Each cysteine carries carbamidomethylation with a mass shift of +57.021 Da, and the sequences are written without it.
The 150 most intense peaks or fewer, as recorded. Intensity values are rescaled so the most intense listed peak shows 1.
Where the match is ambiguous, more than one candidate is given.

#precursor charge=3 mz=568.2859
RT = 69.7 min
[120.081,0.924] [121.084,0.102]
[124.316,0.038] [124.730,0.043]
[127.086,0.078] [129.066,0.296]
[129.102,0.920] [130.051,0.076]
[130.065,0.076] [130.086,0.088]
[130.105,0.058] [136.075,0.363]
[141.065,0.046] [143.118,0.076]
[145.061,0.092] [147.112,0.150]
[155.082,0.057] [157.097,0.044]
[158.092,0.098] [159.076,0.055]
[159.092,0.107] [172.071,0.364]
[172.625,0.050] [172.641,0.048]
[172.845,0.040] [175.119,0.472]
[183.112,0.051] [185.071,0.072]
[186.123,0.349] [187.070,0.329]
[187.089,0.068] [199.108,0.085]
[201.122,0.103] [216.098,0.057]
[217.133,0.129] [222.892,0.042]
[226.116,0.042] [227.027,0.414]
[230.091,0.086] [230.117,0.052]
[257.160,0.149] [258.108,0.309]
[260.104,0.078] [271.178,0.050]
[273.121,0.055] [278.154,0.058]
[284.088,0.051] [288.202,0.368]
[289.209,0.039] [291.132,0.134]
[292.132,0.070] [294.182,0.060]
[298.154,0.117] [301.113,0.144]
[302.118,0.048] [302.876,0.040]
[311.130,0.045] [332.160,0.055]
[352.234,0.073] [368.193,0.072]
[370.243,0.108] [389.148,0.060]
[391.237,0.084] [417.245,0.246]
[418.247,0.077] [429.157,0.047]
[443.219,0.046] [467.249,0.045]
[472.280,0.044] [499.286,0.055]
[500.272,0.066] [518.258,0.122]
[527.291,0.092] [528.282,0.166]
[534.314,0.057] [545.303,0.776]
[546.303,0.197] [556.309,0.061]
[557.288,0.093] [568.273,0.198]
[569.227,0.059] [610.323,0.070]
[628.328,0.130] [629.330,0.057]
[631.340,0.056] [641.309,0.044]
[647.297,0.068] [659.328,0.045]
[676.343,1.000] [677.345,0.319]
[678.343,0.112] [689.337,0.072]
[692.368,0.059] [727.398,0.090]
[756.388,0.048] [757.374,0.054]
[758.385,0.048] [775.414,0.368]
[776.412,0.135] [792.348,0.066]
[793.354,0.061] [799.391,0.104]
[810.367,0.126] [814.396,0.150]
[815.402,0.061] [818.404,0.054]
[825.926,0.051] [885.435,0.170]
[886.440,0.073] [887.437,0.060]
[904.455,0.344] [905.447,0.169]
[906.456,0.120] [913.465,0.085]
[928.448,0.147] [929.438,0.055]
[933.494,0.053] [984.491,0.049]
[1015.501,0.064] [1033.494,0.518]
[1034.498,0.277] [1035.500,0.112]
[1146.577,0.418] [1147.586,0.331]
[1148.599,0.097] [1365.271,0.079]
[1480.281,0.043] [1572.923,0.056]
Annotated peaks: 175.119 = y1 +R, 288.202 = y2 +L, 417.245 = y3 +E, 545.303 = y4 +Q, 676.343 = y5 +M, 775.414 = y6 +V, 904.455 = y7 +E, 1033.494 = y8 +E, 1146.577 = y9 +L, 172.071 = b2 +[Carbamyl]-AG, 301.113 = b3 +E, 799.391 = b8, 158.092 = y1-NH3, 271.178 = y2-NH3, 527.291 = y4-H2O, 528.282 = y4-NH3, 273.121 = a3, 257.160 = internal-AGK, 258.108 = internal-GEA, 370.243 = internal-AGKL, 389.148 = internal-MQE, 500.272 = internal-KLEE, 289.209 = y2 13C, 302.118 = b3 13C, 418.247 = y3 13C, 546.303 = y4 13C, 677.345 = y5 13C, 678.343 = y5 13C2, 776.412 = y6 13C, 1034.498 = y8 13C, 1035.500 = y8 13C2, 1147.586 = y9 13C, 1148.599 = y9 13C2
Best match: [Carbamyl]-AGEAGKLEEVMQELR, toss-up; else AGEAGK[Carbamyl]LEEVMQELR, long shot
Source protein: Coronin-1B (CORO1B, Q9BR76)
Location: 447-461
Observed mass: 1701.836 Da

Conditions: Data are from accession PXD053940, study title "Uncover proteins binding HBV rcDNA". Derived from Homo sapiens. The sample: strain: HepG2-NTCP-K7; material: cell extract; time: 5 min; extract: streptavidin bead pull-down, urea elution. The digestion used trypsin. The instrument was Orbitrap Exploris 480, and the fragmentation method was HCD.